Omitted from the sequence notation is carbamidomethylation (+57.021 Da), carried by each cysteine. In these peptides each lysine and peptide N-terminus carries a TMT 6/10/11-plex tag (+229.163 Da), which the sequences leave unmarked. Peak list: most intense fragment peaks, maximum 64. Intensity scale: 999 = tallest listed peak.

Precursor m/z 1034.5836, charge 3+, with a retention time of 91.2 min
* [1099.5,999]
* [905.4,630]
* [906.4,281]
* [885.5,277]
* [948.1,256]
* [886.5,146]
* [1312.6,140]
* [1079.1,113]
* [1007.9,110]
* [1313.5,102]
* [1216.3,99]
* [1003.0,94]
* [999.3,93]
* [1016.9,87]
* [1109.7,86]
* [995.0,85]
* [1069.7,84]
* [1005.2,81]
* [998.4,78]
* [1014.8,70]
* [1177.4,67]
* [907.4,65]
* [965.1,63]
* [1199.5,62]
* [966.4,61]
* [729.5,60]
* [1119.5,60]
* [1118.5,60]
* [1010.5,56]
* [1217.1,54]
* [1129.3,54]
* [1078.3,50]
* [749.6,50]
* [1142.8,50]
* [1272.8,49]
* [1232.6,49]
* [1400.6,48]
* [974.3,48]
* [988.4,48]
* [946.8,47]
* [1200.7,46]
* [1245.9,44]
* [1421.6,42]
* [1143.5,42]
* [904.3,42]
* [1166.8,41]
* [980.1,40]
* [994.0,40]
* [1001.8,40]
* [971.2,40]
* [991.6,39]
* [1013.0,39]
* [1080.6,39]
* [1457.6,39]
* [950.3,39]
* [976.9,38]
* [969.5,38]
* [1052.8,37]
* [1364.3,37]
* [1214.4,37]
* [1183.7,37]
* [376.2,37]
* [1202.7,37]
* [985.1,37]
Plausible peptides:
1. SYAVVGVPPDIM[Oxidation]GIGPAYAIPVALEK (confidence 0.90)
PTMs: oxidation on M12 | Molecular formula: C139[13C]8H235N29[15N]2O39S | Intensity explained: 46% | Backbone bonds with an ion: 6 of 25 | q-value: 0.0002 | Measured neutral mass: 3100.729 Da | Order not shown by the fragments: S1-V7, P8-G15, P16-A17, A19-I20, P21-E25
Fragment annotation: y1 +K 376.2, y6 885.5, y8 +AI 1069.7, y9 +Y 1232.6, y11 +PA 1400.6, b7 905.4, b18++ 1016.9, b18-H2O++ 1007.9, b9 or y19++ 1099.5, y6 13C 886.5, b7 13C 906.4

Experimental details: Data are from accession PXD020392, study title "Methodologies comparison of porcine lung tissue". The biological source of the sample is Sus scrofa domesticus. Conditions of this sample: material: lung tissue; tmt mix: control and hydrogen sulfide inhalation lung samples; fraction: fraction 4. enzyme=trypsin. Peptides were fragmented with CID and the spectra were recorded on Orbitrap Fusion Lumos. Low-resolution MS/MS; allow 0.5 m/z on fragment masses.